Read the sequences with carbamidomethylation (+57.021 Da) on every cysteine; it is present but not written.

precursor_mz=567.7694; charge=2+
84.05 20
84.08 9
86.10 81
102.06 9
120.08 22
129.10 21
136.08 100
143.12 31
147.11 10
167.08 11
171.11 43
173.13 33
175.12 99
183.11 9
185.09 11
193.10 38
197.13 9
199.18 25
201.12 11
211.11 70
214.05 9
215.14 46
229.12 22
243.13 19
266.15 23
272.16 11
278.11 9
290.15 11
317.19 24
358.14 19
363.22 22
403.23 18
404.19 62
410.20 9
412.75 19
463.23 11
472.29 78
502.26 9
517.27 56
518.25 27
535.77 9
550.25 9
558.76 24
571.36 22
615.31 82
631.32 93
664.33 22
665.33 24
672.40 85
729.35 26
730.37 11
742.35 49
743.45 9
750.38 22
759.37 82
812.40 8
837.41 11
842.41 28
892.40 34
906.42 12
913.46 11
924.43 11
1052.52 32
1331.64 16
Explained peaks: y1+ +R 175.12; y3+ +VE 403.23; y4+ +D 518.25; y5+ +P 615.31; y6+ +N 729.35; b2+ +EL 243.13; a1+ 102.06; a2+ 215.14; imm. E-H2O 84.05; imm. L/I 86.10; imm. Y 136.08
Proposed peptide: ELYNPDVER
ID confidence: probable, 90%
Precursor mass error: -9.7 ppm
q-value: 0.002
Protein match: Isoleucine--tRNA ligase, cytoplasmic (SMACR_07812, A0A8S8ZH26)
Position in protein: 809-817
Protein's organism: Sordaria macrospora
Neutral mass: 1133.524 Da
Stretches of unproven order: E1-L2, V7-E8

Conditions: Organism of origin: Sordaria macrospora. Sample conditions: material: mycelium; medium: biomalt maize medium (BMM), liquid; time: 3 days growth; extract: anti-TagRFP-T pulldown, in-gel tryptic digest. Digestion was done with trypsin. Data were collected on Q Exactive HF. Multiply charged fragments may be listed at their singly charged m/z, since the data were charge-deconvoluted.